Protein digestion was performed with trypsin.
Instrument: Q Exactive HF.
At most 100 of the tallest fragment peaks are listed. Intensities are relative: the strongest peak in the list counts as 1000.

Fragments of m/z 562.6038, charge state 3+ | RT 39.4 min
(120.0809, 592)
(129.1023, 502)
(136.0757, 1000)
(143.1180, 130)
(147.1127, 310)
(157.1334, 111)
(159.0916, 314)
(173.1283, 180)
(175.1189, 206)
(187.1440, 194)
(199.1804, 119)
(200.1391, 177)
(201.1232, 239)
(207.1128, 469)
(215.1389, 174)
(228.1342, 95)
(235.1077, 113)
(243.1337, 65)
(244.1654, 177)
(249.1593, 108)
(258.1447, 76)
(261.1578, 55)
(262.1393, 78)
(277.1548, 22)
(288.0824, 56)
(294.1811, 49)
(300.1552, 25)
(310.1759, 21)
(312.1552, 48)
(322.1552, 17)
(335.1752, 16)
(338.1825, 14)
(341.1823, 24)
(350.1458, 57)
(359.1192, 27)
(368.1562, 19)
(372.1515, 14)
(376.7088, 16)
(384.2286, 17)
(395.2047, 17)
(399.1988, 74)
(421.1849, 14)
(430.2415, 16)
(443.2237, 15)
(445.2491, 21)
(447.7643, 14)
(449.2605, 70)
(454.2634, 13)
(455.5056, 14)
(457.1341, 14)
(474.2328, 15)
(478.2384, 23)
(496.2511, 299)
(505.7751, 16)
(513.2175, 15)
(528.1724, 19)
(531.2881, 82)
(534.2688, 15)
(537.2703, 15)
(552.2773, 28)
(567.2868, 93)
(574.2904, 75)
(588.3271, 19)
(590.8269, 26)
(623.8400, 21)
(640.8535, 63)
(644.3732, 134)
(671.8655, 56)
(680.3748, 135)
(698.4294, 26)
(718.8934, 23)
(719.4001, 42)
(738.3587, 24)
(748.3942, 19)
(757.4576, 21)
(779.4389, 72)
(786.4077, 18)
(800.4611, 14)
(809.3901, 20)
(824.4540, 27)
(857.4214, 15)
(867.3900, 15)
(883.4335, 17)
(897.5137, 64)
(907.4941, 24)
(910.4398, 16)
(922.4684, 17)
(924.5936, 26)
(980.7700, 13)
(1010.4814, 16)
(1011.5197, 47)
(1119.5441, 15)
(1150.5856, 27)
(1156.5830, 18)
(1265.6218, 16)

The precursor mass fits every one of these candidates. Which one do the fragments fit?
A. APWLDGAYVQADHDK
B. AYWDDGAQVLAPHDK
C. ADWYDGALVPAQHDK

Selected: B, AYWDDGAQVLAPHDK. Per candidate, the matched b and y ions number 3 for A, 12 for B and 5 for C.

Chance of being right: 99%
Interpreted peaks: 136.0757 is Imm-Y, 129.1023 is y1-H2O+, 207.1128 is a2+, 159.0916 is Imm-W, 147.1127 is y1+, 496.2511 is y4+, 680.3748 is y6+, 235.1077 is b2+, 567.2868 is y5+, 262.1393 is y2+, 399.1988 is y3+, 779.4389 is y7+, 350.1458 is internal PHD, 288.0824 is internal DDG, 359.1192 is internal DDGA, 1150.5856 is y11+, 907.4941 is y8+, 478.2384 is y4-H2O+, 445.2491 is y8-H2O++, 1265.6218 is y12+, 421.1849 is b3+, 372.1515 is internal DGAQ